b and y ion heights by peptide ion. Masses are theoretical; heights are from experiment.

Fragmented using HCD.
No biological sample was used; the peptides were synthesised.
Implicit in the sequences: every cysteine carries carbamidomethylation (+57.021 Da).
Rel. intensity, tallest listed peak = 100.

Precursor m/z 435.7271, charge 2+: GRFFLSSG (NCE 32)
163.0713 : 100 <y2>
214.1299 : 16 <b2>
250.1034 : 11 <y3>
354.6950 : 3 <b6 2+>
361.1983 : 19 <b3>
508.2667 : 91 <b4>
621.3508 : 74 <b5>
708.3828 : 53 <b6>

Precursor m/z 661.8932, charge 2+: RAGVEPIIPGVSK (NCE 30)
147.1128 : 9 <y1>
234.1448 : 35 <y2>
305.6690 : 1 <b6 2+>
333.2133 : 4 <y3>
362.2110 : 1 <b7 2+>
384.2354 : 1 <b4>
390.2347 : 3 <y4>
418.7531 : 3 <b8 2+>
470.2791 : 2 <y9 2+>
487.2875 : 92 <y5>
513.2780 : 14 <b5>
600.3715 : 5 <y6>
723.4148 : 22 <b7>
810.5084 : 4 <y8>
836.4988 : 100 <b8>
990.5731 : 11 <b10>
1089.6415 : 18 <b11>
1176.6736 : 7 <b12>

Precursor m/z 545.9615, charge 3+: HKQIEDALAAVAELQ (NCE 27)
147.0764 : 100 <y1>
260.1605 : 35 <y2>
389.2031 : 2 <y3>
411.7089 : 3 <b7 2+>
460.2402 : 2 <y4>
468.2509 : 4 <b8 2+>
503.7694 : 15 <b9 2+>
507.3038 : 1 <b4>
539.2880 : 41 <b10 2+>
588.8222 : 29 <b11 2+>
624.3408 : 19 <b12 2+>
636.3464 : 2 <b5>
688.8621 : 18 <b13 2+>
745.4041 : 2 <b14 2+>
751.3734 : 1 <b6>
822.4105 : 2 <b7>
935.4945 : 2 <b8>
1006.5316 : 2 <b9>
1077.5687 : 5 <b10>
1176.6372 : 2 <b11>
1376.7168 : 2 <b13>

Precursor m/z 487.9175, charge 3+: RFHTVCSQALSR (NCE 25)
175.1190 : 6 <y1>
221.1215 : 6 <b3 2+>
262.1510 : 10 <y2>
271.6453 : 35 <b4 2+>
287.6690 : 1 <y5 2+>
304.1768 : 3 <b2>
321.1795 : 31 <b5 2+>
331.1850 : 1 <y6 2+>
375.2350 : 19 <y3>
401.1949 : 32 <b6 2+>
411.2003 : 19 <y7 2+>
441.2357 : 25 <b3>
444.7109 : 9 <b7 2+>
446.2722 : 46 <y4>
460.7346 : 3 <y8 2+>
508.7402 : 20 <b8 2+>
511.2584 : 2 <y9 2+>
542.2834 : 21 <b4>
544.2587 : 17 <b9 2+>
574.3307 : 23 <y5>
579.7878 : 3 <y10 2+>
600.8008 : 2 <b10 2+>
641.3518 : 25 <b5>
661.3628 : 50 <y6>
801.3824 : 5 <b6>
821.3934 : 100 <y7>
888.4145 : 4 <b7>
920.4619 : 8 <y8>
1021.5095 : 3 <y9>

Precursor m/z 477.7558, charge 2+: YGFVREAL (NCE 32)
132.1019 : 9 <y1>
203.1390 : 1 <y2>
221.0921 : 13 <b2>
368.1605 : 2 <b3>
488.2827 : 14 <y4>
587.3511 : 28 <y5>
623.3300 : 2 <b5>
734.4196 : 37 <y6>
752.3726 : 4 <b6>
791.4410 : 100 <y7>
823.4097 : 4 <b7>

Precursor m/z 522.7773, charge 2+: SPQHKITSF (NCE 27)
166.0863 : 47 <y1>
185.0921 : 33 <b2>
253.1183 : 87 <y2>
354.1660 : 33 <y3>
396.7218 : 47 <b7 2+>
430.7349 : 40 <y7 2+>
440.2378 : 67 <b8 2+>
450.2096 : 13 <b4>
479.2613 : 100 <y8 2+>
578.3045 : 27 <b5>
595.3450 : 27 <y5>
691.3886 : 53 <b6>
732.4039 : 67 <y6>
792.4363 : 47 <b7>
860.4625 : 27 <y7>
879.4683 : 13 <b8>

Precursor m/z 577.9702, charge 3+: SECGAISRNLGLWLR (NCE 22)
217.0819 : 27 <b2>
377.1125 : 9 <b3>
431.1978 : 1 <b8 2+>
474.2823 : 4 <y3>
488.2193 : 3 <b9 2+>
505.1711 : 4 <b5>
514.3116 : 2 <y8 2+>
544.7613 : 7 <b10 2+>
557.8276 : 14 <y9 2+>
573.2720 : 2 <b11 2+>
587.3664 : 2 <y4>
614.3697 : 18 <y10 2+>
618.2552 : 2 <b6>
629.8141 : 2 <b12 2+>
644.3879 : 13 <y5>
649.8882 : 8 <y11 2+>
678.3989 : 45 <y12 2+>
758.4143 : 100 <y13 2+>
871.5148 : 1 <y7>

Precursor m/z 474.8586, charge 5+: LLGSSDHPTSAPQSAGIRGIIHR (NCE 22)
175.1190 : 2 <y1>
227.1754 : 27 <b2>
284.1969 : 1 <b3>
312.1779 : 1 <y2>
331.5419 : 3 <y9 3+>
360.5526 : 4 <y10 3+>
435.5897 : 78 <y12 3+>
459.2687 : 2 <y13 3+>
461.2907 : 30 <y8 2+>
496.8092 : 24 <y9 2+>
498.2433 : 2 <b10 2+>
533.7618 : 16 <b11 2+>
540.3253 : 100 <y10 2+>
554.3129 : 4 <y16 3+>
582.2882 : 4 <b12 2+>
599.9992 : 3 <y17 3+>
604.3546 : 16 <y11 2+>
638.3416 : 2 <y18 3+>
646.3175 : 3 <b13 2+>
652.8809 : 30 <y12 2+>
667.3522 : 15 <y19 3+>
696.3629 : 5 <y20 3+>
710.3468 : 2 <b7>
715.3701 : 9 <y21 3+>
731.9155 : 1 <y14 2+>
830.9657 : 1 <y16 2+>
1066.5164 : 6 <b11>

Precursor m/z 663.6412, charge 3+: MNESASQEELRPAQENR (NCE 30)
175.1190 : 2 <y1>
246.0907 : 30 <b2>
289.1619 : 7 <y2>
375.1333 : 12 <b3>
435.7307 : 4 <y7 2+>
462.1653 : 1 <b4>
492.2727 : 8 <y8 2+>
556.7940 : 11 <y9 2+>
621.3153 : 13 <y10 2+>
685.3445 : 16 <y11 2+>
714.3529 : 9 <y6>
728.8606 : 73 <y12 2+>
764.3792 : 68 <y13 2+>
807.8951 : 100 <y14 2+>
872.4164 : 97 <y15 2+>
929.4379 : 51 <y16 2+>

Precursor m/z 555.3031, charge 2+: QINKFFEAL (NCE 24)
132.1019 : 81 <y1>
203.1390 : 100 <y2>
242.1499 : 23 <b2>
332.1816 : 15 <y3>
356.1928 : 4 <b3>
454.2372 : 28 <b7 2+>
479.2500 : 7 <y4>
489.7558 : 50 <b8 2+>
626.3184 : 7 <y5>
754.4134 : 13 <y6>
778.4246 : 16 <b6>
868.4564 : 79 <y7>
907.4672 : 51 <b7>
978.5043 : 31 <b8>
981.5404 : 8 <y8>

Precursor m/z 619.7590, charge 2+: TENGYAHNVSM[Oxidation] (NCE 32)
166.0532 : 93 <y1>
231.0975 : 97 <b2>
253.0853 : 100 <y2>
345.1405 : 6 <b3>
352.1537 : 5 <y3>
402.1619 : 8 <b4>
444.1858 : 3 <b8 2+>
466.1966 : 8 <y4>
537.2360 : 4 <b10 2+>
565.2253 : 2 <b5>
603.2555 : 28 <y5>
674.2927 : 31 <y6>
773.3213 : 12 <b7>
837.3560 : 14 <y7>
887.3642 : 35 <b8>
894.3774 : 36 <y8>
986.4326 : 32 <b9>
1008.4203 : 74 <y9>
1073.4647 : 17 <b10>

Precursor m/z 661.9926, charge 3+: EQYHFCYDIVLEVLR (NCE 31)
175.1190 : 10 <y1>
258.1085 : 4 <b2>
288.2030 : 4 <y2>
315.2027 : 5 <y5 2+>
387.2714 : 19 <y3>
516.3140 : 49 <y4>
558.2307 : 5 <b4>
572.2136 : 14 <b8 2+>
628.7557 : 4 <b9 2+>
629.3981 : 100 <y5>
705.2991 : 6 <b5>
728.4665 : 62 <y6>
841.5505 : 12 <y7>
865.3298 : 7 <b6>
956.5775 : 7 <y8>
1028.3931 : 3 <b7>
1119.6409 : 1 <y9>
1143.4200 : 45 <b8>
1256.5040 : 19 <b9>
1355.5725 : 6 <b10>
1426.7399 : 1 <y11>